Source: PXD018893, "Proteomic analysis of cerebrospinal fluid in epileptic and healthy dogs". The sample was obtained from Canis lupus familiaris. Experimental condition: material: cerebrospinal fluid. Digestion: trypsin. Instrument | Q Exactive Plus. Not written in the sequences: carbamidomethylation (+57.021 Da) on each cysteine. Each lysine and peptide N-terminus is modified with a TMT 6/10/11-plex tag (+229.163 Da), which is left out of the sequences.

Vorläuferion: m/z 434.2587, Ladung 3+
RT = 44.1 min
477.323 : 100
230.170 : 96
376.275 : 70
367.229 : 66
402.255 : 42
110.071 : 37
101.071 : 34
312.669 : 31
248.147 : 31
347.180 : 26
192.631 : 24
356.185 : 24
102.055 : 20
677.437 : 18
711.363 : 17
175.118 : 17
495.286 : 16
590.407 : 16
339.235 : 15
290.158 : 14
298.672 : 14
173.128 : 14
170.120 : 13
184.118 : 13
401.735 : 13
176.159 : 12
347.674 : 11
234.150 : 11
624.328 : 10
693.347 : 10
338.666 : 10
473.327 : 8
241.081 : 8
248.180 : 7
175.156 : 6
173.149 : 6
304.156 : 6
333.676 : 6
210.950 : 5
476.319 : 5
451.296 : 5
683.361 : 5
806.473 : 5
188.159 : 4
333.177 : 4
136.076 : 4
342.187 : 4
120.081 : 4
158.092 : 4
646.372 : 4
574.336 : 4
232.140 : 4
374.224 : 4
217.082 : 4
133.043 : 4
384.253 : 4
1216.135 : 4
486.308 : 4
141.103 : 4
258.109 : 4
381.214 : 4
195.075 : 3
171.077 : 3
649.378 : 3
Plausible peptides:
#1 HQESITK (99%)
Modified residues: only the fixed ones | Error: -0.7 ppm | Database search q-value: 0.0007 | Organism: Canis lupus | Precursor neutral mass: 1299.754 Da | Peptide ends: one end was not made by the enzyme | Residues the ladder does not order: none
Peak labels:
y2 477.323
intact tag 230.170
y1 376.275
b1 367.229
immonium H 110.071
immonium Q 101.071
b3(2+) 312.669
b2(2+) 248.147
b4-18(2+) 347.180
b4(2+) 356.185
immonium E 102.055
y4 677.437
b4 711.363
b2 495.286
y3 590.407
a1 339.235
b1(2+) 184.118
b4-17(2+) 347.674
b3 624.328
b4-18 693.347
b3-17(2+) 304.156
internal ES 217.082
internal QE 258.109